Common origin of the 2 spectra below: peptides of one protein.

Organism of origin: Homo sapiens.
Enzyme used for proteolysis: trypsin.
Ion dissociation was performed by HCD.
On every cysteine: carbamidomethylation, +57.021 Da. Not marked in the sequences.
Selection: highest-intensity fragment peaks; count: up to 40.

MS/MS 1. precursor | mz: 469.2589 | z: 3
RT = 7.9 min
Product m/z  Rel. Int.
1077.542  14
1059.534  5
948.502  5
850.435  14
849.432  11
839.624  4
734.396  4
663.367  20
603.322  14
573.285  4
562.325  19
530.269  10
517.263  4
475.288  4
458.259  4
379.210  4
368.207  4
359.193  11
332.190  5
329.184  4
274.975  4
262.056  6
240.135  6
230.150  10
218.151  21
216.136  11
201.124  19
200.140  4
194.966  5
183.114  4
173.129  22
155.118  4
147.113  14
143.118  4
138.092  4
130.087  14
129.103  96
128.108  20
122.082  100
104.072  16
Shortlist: {"VTKEVDATSKEAK": "secure"}
Peak assignments: 129.103 = y1-H2O | 130.087 = y1-NH3 | 147.113 = y1 | 173.129 = a2 | 183.114 = b2-H2O | 200.140 = y2-H2O | 201.124 = b2 | 216.136 = internal SK | 218.151 = y2 | 230.150 = internal TK | 329.184 = y3-H2O | 332.190 = y6²⁺ | 359.193 = y7-NH3²⁺ | 458.259 = b4 | 475.288 = y4 | 530.269 = y10-H2O²⁺ | 562.325 = y5 | 603.322 = y11²⁺ | 663.367 = y6 | 734.396 = y7 | 849.432 = y8 | 948.502 = y9 | 1059.534 = y10-H2O | 1077.542 = y10

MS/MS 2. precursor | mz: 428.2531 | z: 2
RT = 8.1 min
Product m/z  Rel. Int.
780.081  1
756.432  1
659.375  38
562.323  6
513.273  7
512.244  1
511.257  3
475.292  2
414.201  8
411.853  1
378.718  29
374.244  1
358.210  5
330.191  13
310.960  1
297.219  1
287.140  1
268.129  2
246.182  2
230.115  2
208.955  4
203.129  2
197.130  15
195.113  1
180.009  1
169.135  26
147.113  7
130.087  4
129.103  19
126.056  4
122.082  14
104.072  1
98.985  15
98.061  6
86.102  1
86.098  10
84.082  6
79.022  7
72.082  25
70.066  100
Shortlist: {"VPPSTQVK": "secure"}
Peak assignments: 70.066 = imm P | 72.082 = imm V | 84.082 = imm K-NH3 | 129.103 = y1-H2O | 130.087 = y1-NH3 | 147.113 = y1 | 169.135 = a2 | 195.113 = internal PP | 197.130 = b2 | 230.115 = internal TQ | 246.182 = y2 | 330.191 = y6²⁺ | 374.244 = y3 | 378.718 = y7²⁺ | 414.201 = internal PSTQ | 475.292 = y4 | 511.257 = internal PPSTQ | 513.273 = internal PSTQV | 562.323 = y5 | 659.375 = y6 | 756.432 = y7

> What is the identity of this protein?
Craniofacial development protein 1 (CFDP1, Q9UEE9).

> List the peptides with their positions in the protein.
VPPSTQVK (127-134), VTKEVDATSKEAK (178-190).

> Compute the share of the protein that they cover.
21/299 residues (7%).